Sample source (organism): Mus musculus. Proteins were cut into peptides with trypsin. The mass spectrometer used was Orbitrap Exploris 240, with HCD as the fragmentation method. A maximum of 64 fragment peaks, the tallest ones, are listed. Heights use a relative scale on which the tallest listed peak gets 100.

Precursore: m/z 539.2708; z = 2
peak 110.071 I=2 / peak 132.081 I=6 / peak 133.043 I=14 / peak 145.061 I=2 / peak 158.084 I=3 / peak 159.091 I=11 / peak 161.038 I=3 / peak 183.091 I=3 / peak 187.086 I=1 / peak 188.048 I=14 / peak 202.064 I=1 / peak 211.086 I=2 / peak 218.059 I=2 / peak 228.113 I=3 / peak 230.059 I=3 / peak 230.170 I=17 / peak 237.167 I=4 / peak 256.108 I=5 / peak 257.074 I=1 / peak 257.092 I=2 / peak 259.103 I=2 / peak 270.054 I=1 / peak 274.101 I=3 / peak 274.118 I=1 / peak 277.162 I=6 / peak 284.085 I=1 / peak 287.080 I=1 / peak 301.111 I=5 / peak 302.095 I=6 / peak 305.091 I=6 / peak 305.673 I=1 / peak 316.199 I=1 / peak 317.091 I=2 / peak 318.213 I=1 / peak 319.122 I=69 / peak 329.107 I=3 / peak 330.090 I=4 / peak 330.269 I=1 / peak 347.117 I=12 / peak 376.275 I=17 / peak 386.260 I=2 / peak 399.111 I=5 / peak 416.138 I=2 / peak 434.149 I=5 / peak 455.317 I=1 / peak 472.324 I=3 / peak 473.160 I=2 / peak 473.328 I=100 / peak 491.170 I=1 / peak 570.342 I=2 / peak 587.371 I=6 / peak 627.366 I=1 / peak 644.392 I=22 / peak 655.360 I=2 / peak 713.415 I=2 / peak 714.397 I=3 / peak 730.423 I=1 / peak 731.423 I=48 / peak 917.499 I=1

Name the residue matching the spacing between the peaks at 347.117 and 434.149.
Between the peaks lies a gap of 87.032, matching serine (S), for which the residue mass is 87.032.

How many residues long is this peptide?
7 residues in total.

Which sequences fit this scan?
{"C[Carbamidomethyl]WSGNPK[TMT6plex]": "99%"}

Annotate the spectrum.
| m/z | ion |
|---|---|
| 133.043 | a1+ |
| 145.061 | internal SG |
| 159.091 | imm. W |
| 230.170 | tag ion |
| 256.108 | internal WS-H2O |
| 259.103 | internal SGN |
| 274.118 | internal WS |
| 319.122 | a2+ |
| 329.107 | b2-H2O+ |
| 347.117 | b2+ |
| 376.275 | y1+ |
| 416.138 | b3-H2O+ |
| 434.149 | b3+ |
| 455.317 | y2-H2O+ |
| 473.160 | b4-H2O+ |
| 473.328 | y2+ |
| 491.170 | b4+ |
| 570.342 | y3-NH3+ |
| 587.371 | y3+ |
| 627.366 | y4-NH3+ |
| 644.392 | y4+ |
| 713.415 | y5-H2O+ |
| 714.397 | y5-NH3+ |
| 731.423 | y5+ |
| 917.499 | y6+ |

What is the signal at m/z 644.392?
m/z 644.392 is y4+: the last 4 residues (GNPK), charge 1+.

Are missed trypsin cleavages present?
Count: 0.